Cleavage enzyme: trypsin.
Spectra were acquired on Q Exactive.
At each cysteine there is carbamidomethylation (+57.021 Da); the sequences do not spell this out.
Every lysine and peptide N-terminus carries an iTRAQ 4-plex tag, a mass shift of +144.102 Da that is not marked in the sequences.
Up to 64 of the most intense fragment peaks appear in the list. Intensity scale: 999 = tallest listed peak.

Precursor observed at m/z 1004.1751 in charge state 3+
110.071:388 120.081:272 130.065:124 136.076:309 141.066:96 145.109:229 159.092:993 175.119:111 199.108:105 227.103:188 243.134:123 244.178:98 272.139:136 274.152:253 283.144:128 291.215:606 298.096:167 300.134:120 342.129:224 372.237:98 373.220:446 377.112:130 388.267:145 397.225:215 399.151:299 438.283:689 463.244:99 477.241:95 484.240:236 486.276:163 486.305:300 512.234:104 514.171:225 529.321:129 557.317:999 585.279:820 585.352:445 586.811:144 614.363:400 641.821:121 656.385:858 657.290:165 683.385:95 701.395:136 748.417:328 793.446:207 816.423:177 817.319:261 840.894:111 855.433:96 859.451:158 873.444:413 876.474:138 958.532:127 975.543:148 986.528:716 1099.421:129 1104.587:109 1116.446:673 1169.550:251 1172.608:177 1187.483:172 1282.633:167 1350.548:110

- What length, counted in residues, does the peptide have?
  Peptide length = 23 residues.

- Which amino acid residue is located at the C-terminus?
  K (lysine).

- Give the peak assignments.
  110.071 [immonium H], 120.081 [immonium F], 136.076 [immonium Y], 145.109 [cleaved tag], 199.108 [internal PE-28], 227.103 [internal PE], 243.134 [internal LE], 244.178 [b1], 291.215 [y1], 298.096 [internal HC], 342.129 [internal PED], 372.237 [b2], 377.112 [internal CTD], 397.225 [b6^2], 399.151 [internal PEDG], 438.283 [y2], 477.241 [b7^2], 486.276 [b3], 512.234 [internal PEDGL], 514.171 [internal HCTD], 529.321 [a4], 557.317 [b4], 585.279 [b9^2], 585.352 [y3], 641.821 [b10^2], 656.385 [b5], 748.417 [y4], 793.446 [b6], 816.423 [y12^2], 840.894 [b14^2], 859.451 [y5-17], 876.474 [y5], 975.543 [y6], 1104.587 [y7], 1169.550 [b9], 1282.633 [b10]

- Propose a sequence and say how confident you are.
  * VQNAVHCTDLPEDGLLEVQYFFK - 99%

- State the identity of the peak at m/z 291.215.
  Peak at m/z 291.215, assigned y1: the last residue (K), charge 1+.

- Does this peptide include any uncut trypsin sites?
  No, none.